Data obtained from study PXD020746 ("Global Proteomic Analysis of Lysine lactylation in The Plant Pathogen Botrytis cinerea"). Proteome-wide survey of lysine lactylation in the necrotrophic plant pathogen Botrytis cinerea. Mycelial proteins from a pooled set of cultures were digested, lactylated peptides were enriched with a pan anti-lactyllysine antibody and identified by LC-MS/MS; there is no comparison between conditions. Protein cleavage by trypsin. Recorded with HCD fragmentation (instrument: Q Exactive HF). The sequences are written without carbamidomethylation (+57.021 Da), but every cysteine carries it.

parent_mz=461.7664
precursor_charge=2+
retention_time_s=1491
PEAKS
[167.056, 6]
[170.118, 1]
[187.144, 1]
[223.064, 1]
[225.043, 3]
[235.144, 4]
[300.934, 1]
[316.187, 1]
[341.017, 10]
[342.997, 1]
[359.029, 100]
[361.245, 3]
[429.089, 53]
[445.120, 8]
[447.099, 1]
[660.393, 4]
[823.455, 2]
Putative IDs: {"VYDAIK[+86.0368]K": "very low", "VYDAIKK[+86.0368]": "very low"}
Measured neutral mass: 921.518 Da
Fragment ions, taking the likeliest candidate: 361.25 = y2+; 660.39 = y5+; 823.46 = y6+; 235.14 = a2+